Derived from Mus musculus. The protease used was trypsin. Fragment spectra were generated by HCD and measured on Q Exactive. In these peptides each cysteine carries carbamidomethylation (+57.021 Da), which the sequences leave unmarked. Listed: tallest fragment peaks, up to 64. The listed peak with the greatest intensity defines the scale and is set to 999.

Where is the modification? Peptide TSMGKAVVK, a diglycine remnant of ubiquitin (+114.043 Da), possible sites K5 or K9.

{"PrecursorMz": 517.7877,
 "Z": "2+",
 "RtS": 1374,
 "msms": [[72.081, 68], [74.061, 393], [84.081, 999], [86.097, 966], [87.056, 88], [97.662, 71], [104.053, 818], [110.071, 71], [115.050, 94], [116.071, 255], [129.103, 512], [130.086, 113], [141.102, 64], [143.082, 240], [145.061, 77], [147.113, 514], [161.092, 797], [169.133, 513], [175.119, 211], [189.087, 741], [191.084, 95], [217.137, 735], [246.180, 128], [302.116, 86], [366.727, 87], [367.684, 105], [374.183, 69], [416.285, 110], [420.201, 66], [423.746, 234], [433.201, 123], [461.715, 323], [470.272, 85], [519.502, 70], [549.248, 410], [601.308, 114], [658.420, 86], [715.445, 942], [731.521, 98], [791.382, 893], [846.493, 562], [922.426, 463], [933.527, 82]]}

The modification sits at K5, so the peptide is TSMGK(+114.04)AVVK. What is seen for y1 at 147.113, y2 at 246.180 and y4 at 416.285 fits K5 and does not fit K9.

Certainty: 0.99
Fragment assignments: 72.081 [V immonium]; 74.061 [a1]; 84.081 [K-NH3 immonium]; 104.053 [M immonium]; 129.103 [y1-H2O]; 130.086 [y1-NH3]; 147.113 [y1]; 161.092 [a2]; 189.087 [b2]; 246.180 [y2]; 302.116 [b3-H2O]; 416.285 [y4]; 423.746 [y7++]; 470.272 [int. GK(+114.04)AV]; 658.420 [y5]; 715.445 [y6]; 846.493 [y7]; 933.527 [y8]